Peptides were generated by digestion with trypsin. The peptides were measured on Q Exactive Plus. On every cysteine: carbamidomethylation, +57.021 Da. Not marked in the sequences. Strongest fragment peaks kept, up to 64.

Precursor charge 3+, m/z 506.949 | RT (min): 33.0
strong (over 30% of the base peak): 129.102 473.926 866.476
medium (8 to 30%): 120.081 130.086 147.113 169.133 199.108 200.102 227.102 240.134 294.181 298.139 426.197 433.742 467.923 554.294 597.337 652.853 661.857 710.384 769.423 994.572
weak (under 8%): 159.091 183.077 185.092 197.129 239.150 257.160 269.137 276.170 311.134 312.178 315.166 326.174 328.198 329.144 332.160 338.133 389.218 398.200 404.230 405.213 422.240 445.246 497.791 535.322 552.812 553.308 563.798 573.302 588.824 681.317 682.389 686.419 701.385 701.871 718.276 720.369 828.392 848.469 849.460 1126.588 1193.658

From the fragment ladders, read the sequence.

In neutral form, the 3+ precursor at m/z 506.949 has a mass of 1517.825 Da.

y series read C-terminus first; origin at water plus a proton (19.018):
y1 147.113: +128.095 = K
y2 294.181: +147.068 = F
y3 422.240: +128.059 = Q
y4 535.322: +113.082 = L/I
y5 682.389: +147.067 = F
y6 769.423: +87.034 = S
y7 866.476: +97.053 = P
y8 994.572: +128.096 = K
y10 1193.658: +199.086 = perhaps A + Q (order unknown)
End of the y ladder to MH+: 325.17 = a gap of unknown composition

We read the b series from the N-terminus, starting from a proton (1.007):
b2 197.129: +196.122 = perhaps P + V (order unknown)
b3 326.174: +129.045 = E

Putting the steps together: [gap 196.122]E[gap 199.086]KPSFLQFK. This is not a full sequence. L = Leu or Ile.

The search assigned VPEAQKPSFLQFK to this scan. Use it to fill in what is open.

The gap of 196.122 is VP, calculated 196.121.
The gap of 199.086 is AQ, calculated 199.096.
Whole peptide: calculated 1517.824 Da, measured 1517.825.

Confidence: 99%
Assignments:
147.113	y(1)
294.181	y(2)
422.240	y(3)
535.322	y(4)
682.389	y(5)
769.423	y(6)
866.476	y(7)
433.742	y(7)²⁺
994.572	y(8)
497.791	y(8)²⁺
1193.658	y(10)
597.337	y(10)²⁺
661.857	y(11)²⁺
710.384	y(12)²⁺
473.926	y(12)³⁺
197.129	b(2)
326.174	b(3)
129.102	y(1)-H2O
130.086	y(1)-NH3
276.170	y(2)-H2O
404.230	y(3)-H2O
405.213	y(3)-NH3
848.469	y(7)-H2O
552.812	y(9)-H2O²⁺
553.308	y(9)-NH3²⁺
588.824	y(10)-NH3²⁺
652.853	y(11)-H2O²⁺
701.385	y(12)-H2O²⁺
701.871	y(12)-NH3²⁺
169.133	a(2)
185.092	int(PS)
199.108	int(PE-CO)
200.102	int(AQ)
227.102	int(PE)
257.160	int(QK)
298.139	int(PEA)
311.134	int(EAQ-H2O)
328.198	int(AQK)
329.144	int(EAQ)
332.160	int(PSF)
389.218	int(FLQ)
426.197	int(PEAQ)
445.246	int(PSFL)
554.294	int(PEAQK)
573.302	int(PSFLQ)
720.369	int(PSFLQF)
120.081	imm F